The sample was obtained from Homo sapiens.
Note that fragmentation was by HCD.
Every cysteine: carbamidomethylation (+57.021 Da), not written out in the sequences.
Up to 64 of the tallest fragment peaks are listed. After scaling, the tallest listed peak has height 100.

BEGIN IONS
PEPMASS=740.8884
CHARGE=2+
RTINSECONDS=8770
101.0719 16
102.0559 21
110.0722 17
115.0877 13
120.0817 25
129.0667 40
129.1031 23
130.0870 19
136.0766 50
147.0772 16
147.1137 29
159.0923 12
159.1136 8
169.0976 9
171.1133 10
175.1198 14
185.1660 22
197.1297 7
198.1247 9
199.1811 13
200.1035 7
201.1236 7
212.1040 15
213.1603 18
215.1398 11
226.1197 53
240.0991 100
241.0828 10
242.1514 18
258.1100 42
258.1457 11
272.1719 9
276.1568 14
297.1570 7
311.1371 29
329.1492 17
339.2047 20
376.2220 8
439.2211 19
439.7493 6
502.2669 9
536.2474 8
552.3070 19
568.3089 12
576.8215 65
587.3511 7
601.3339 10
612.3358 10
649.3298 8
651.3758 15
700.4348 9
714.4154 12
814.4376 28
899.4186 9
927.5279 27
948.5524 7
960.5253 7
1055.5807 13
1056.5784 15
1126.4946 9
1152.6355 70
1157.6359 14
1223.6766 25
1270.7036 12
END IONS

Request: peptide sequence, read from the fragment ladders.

Neutral mass 1479.762 Da (precursor m/z 740.8884, 2+).

y ions, from the C-terminus, starting at water plus a proton (19.018):
y1 147.1137: +128.0959 = K
y2 276.1568: +129.0431 = E
y3 439.2211: +163.0643 = Y
y4 552.3070: +113.0859 = L/I
y5 651.3758: +99.0688 = V
y6 814.4376: +163.0618 = Y
y7 927.5279: +113.0903 = L/I
y8 1055.5807: +128.0528 = Q
y9 1152.6355: +97.0548 = P
y10 1223.6766: +71.0411 = A
Remainder from the last y ion to MH+: 257.09 = possibly C(+57.02) + P, or E + Q

b ions read from the N-terminal end; the starting point is a proton (1.007):
b2 258.1100: +257.1027 = possibly A + W, or C(+57.02) + P, or E + Q
b3 329.1492: +71.0392 = A

Partial sequence: [257.1027 Da]APQLYVLYEK. L is written for L/I.

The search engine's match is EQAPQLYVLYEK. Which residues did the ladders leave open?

The gap of 257.1027 is EQ, calculated 257.101.
Total: 1479.761 Da calculated, 1479.762 Da from the precursor.

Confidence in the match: 90%
Interpreted peaks: b2-H2O = 240.10, y9 = 1152.64, y9^2+ = 576.82, int PQ = 226.12, imm. Y = 136.08, b2 = 258.11, y1 = 147.11, b3-H2O = 311.14, y6 = 814.44, y7 = 927.53, y10 = 1223.68, y1-H2O = 129.10, int VL-CO = 185.17, a1 = 102.06, int PQL = 339.20, y4 = 552.31, y1-NH3 = 130.09, y3 = 439.22, int QL = 242.15, int VL = 213.16, b3 = 329.15, imm. Q = 101.07, y8 M+1 = 1056.58, y5 = 651.38, y2 = 276.16, y8 = 1055.58, y9-NH3^2+ = 568.31, y2-H2O = 258.15, int PQLYV = 601.33, b2-NH3 = 241.08, y10^2+ = 612.34, int PQLY = 502.27, int AP = 169.10, int PQ-CO = 198.12, b6-H2O = 649.33, b5-H2O = 536.25, int LYV = 376.22, int QAP = 297.16, int QA = 200.10